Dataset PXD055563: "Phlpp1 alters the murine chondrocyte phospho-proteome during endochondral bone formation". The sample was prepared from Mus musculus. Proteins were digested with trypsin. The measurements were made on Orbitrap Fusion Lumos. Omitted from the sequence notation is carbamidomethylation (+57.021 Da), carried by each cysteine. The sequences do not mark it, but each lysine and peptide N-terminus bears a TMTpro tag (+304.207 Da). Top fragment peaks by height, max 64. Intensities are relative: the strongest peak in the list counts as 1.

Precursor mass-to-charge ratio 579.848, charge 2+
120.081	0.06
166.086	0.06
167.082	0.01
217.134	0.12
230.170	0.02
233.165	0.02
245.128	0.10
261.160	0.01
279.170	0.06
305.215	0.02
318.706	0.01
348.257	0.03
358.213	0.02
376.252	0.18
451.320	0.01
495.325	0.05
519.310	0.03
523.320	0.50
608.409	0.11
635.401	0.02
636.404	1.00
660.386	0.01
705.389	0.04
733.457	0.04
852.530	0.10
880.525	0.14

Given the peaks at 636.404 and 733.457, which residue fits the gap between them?
The separation is 97.053, consistent with proline (P) at residue mass 97.053.

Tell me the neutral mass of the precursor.
Subtract 1.00728 from the m/z and multiply the result by 2: 1157.681 Da.

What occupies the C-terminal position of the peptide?
Phenylalanine (F).

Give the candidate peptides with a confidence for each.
{"AFLPFLF": "near certain"}

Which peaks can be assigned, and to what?
  120.081 immonium F
  166.086 y1
  217.134 internal PF-CO
  245.128 internal PF
  261.160 y2-H2O
  279.170 y2
  305.215 cleaved tag
  348.257 a1
  358.213 internal FLP
  376.252 b1
  495.325 a2
  523.320 b2
  608.409 a3
  636.404 b3
  733.457 b4
  852.530 a5
  880.525 b5

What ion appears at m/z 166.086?
Peak m/z 166.086 -> y1: the last residue (F), charge 1+.